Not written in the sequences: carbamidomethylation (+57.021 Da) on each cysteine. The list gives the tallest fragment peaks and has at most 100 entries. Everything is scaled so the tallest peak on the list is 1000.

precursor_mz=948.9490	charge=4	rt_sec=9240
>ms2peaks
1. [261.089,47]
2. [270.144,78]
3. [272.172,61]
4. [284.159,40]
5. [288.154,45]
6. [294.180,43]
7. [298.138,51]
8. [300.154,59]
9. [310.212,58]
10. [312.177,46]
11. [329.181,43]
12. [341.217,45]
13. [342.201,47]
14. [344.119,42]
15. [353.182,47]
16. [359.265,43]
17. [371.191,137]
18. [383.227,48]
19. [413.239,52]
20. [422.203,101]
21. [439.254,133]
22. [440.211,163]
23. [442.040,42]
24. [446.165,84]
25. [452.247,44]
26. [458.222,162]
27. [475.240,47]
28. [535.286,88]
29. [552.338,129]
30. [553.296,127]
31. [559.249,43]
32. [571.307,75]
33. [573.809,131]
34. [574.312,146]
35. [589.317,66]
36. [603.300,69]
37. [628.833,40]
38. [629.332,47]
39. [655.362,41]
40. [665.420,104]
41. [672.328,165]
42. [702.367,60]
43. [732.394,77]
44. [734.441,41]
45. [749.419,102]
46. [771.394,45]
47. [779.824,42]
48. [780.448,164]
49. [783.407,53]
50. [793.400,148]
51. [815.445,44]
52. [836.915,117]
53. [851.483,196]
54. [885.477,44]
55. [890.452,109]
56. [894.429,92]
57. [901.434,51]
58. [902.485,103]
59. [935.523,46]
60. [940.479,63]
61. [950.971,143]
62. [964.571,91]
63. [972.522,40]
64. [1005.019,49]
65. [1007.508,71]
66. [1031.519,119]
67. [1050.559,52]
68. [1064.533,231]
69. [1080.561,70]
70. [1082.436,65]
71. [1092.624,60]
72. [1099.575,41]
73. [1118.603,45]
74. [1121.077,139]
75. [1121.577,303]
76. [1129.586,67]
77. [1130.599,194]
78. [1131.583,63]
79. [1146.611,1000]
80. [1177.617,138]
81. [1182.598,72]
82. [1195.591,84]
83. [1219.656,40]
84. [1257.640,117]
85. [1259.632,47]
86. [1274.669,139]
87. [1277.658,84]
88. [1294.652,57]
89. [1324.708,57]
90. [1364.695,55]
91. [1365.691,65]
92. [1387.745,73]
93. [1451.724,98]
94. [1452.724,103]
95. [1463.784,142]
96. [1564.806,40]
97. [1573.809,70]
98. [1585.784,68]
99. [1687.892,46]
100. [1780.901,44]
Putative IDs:
  EMAEGSMHNLLETDVEQVSQLSSFVESLVQYHR: highly likely, 90%
Modified residues: none; Share of listed intensity explained: 16%; Species: Sparus aurata; Neutral mass: 3791.767 Da; Residues whose order the peaks leave open: E1-M2, A3-D14, V15-V18, S19-Q20, H32-R33
Identified fragments: 312.177 -> y2, 475.240 -> y3, 603.300 -> y4, 702.367 -> y5, 815.445 -> y6, 902.485 -> y7, 1031.519 -> y8, 1130.599 -> y9, 1277.658 -> y10, 1364.695 -> y11, 1451.724 -> y12, 1564.806 -> y13, 890.452 -> y15(2+), 261.089 -> b2, 779.824 -> b14(2+), 1259.632 -> y10-18, 1585.784 -> y27-18(2+), 1082.436 -> b10-18, 1365.691 -> y11 iso1, 1452.724 -> y12 iso1

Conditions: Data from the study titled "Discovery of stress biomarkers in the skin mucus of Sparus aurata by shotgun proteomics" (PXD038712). Organism of origin: Sparus aurata. The sample: material: skin mucus; treatment: hypoxia. Proteins were subjected to digestion with trypsin. The mass spectrometer used for acquisition was Q Exactive.